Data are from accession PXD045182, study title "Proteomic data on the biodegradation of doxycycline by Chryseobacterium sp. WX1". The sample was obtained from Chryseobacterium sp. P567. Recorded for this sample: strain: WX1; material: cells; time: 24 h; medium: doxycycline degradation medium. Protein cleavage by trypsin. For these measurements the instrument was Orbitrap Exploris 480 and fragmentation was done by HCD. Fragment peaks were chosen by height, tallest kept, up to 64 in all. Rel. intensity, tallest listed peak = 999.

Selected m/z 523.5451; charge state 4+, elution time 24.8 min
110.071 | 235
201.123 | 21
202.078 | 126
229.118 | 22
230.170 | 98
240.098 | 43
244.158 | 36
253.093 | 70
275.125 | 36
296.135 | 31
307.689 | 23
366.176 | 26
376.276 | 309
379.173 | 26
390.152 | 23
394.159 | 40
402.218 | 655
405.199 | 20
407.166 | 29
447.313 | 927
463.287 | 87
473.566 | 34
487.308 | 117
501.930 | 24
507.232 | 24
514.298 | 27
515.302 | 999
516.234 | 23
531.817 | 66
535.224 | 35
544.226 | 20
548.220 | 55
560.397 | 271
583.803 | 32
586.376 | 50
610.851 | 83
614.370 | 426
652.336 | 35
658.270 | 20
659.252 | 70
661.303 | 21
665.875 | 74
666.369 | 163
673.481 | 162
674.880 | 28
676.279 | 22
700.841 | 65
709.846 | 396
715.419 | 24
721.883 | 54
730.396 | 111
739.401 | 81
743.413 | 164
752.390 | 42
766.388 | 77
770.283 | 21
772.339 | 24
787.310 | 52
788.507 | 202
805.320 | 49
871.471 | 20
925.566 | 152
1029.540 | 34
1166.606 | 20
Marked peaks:
515.30	b3
447.31	y2
402.22	b2
614.37	b4
709.85	b11++
376.28	y1
560.40	y3
110.07	immonium H
788.51	y5
743.41	b5
666.37	y10-NH3++
673.48	y4
925.57	y6
487.31	a3
730.40	y11-H2O++
230.17	whole tag
463.29	y6++
610.85	y9++
739.40	y11++
766.39	b12++
665.88	y10-H2O++
253.09	int(HD)
531.82	y7++
700.84	b11-H2O++
586.38	a4
275.13	int(HH)
652.34	b10++
473.57	b11+++
1029.54	b8
583.80	b9++
296.14	int(GTH)
674.88	y10++
366.18	int(HDL)
715.42	a5
390.15	int(HHD)
229.12	int(DI)
201.12	int(DI-CO)
871.47	b6
1166.61	b9
Sequence: [TMT6plex]-GDIVEQGTHHDLIAK[TMT6plex] (very strong, 99%)
Mods: a TMT 6/10/11-plex tag on the N-terminus and a TMT 6/10/11-plex tag on K15 | Molecular formula: C86[13C]8H153N23[15N]2O28 | Explained intensity: 87% | Backbone bonds with an ion: 12 of 14 | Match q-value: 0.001 | Neutral mass: 2090.151 Da